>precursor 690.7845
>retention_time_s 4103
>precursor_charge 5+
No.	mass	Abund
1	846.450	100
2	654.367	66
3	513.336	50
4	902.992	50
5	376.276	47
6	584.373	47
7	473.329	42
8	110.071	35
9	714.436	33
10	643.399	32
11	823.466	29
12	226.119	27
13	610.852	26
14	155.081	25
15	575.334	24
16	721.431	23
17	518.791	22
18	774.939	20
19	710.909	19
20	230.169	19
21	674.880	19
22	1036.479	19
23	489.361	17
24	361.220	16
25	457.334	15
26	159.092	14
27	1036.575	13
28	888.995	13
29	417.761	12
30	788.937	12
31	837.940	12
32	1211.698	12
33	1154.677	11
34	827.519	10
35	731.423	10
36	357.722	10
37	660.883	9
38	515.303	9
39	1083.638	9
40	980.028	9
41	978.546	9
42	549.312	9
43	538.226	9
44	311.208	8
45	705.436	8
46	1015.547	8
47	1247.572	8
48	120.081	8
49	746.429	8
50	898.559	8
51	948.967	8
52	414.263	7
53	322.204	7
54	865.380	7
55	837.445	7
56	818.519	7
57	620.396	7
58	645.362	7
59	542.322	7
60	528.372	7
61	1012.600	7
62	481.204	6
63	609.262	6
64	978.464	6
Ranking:
* K[TMT6plex]VADALANAAGHLDDLPGALSALSDLHAHK[TMT6plex] | 0.95
Precursor mass error: +0.8 ppm; Backbone bonds with an ion: 27 of 29; Neutral mass: 3448.886 Da; Residues whose order the peaks leave open: K1-V2, S24-D25
Fragment ions:
ion	m/z
immonium H	110.071
PG internal	155.081
PGA internal	226.119
intact tag	230.169
b4^2	322.204
b5^2	357.722
y4^2	361.220
y1	376.276
b6^2	414.263
y5^2	417.761
b2	457.334
HLDD internal	481.204
y2	513.336
y7^2	518.791
b3	528.372
b9^2	542.322
y14^3	549.312
y8^2	575.334
y3	584.373
y9^2	610.852
b4	643.399
y10-H2O^2	645.362
y10^2	654.367
b12^2	674.880
y11^2	710.909
b5	714.436
y4	721.431
b13^2	731.423
y12^2	746.429
y13^2	774.939
b14^2	788.937
y14^2	823.466
b6	827.519
b15-H2O^2	837.445
b15-NH3^2	837.940
b15^2	846.450
b7	898.559
b16^2	902.992
b18^2	980.028
b8	1012.600
b19^2	1015.547
y7	1036.575
b9	1083.638
b10	1154.677
b11	1211.698

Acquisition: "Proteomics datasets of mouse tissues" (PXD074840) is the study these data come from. The specimen is from Mus musculus. Sample details: strain: C57BL/6N; sex: male and female mixed in TMT set. Peptides were produced with trypsin as the protease. These are HCD spectra acquired on Orbitrap Exploris 240.